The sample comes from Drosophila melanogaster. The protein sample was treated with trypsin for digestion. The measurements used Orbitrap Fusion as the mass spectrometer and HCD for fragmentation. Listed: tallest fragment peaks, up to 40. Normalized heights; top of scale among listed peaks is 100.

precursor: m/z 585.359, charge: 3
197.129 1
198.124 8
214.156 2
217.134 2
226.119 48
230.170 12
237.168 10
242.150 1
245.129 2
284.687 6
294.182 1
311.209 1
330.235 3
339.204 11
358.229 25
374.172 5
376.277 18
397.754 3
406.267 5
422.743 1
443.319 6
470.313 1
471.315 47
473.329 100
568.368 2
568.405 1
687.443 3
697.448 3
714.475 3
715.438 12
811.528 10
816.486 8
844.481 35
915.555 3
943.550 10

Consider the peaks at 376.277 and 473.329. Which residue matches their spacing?
Gap 97.052: proline (P), residue mass 97.053.

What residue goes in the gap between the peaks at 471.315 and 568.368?
Measured gap 97.053 versus residue mass 97.053: a match to proline (P).

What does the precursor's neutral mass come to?
It comes to 1753.055 Da, via (m/z − 1.00728) × 3.

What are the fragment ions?
376.277 → y_1
473.329 → y_2
237.168 → y_2^2+
714.475 → y_4
811.528 → y_5
406.267 → y_5^2+
358.229 → b_1
471.315 → b_2
568.368 → b_3
715.438 → b_4
844.481 → b_5
943.550 → b_6
568.405 → y_3-H2O
697.448 → y_4-NH3
397.754 → y_5-NH3^2+
330.235 → a_1
443.319 → a_2
687.443 → a_4
816.486 → a_5
915.555 → a_6
197.129 → int. VP
198.124 → int. PQ-CO
214.156 → int. QL-CO
217.134 → int. PF-CO
226.119 → int. PQ
242.150 → int. QL
245.129 → int. PF
339.204 → int. PQL
374.172 → int. PFE
230.170 → whole tag

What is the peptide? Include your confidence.
1) [TMT6plex]-QLPFEVPQLPK[TMT6plex], firm, 99%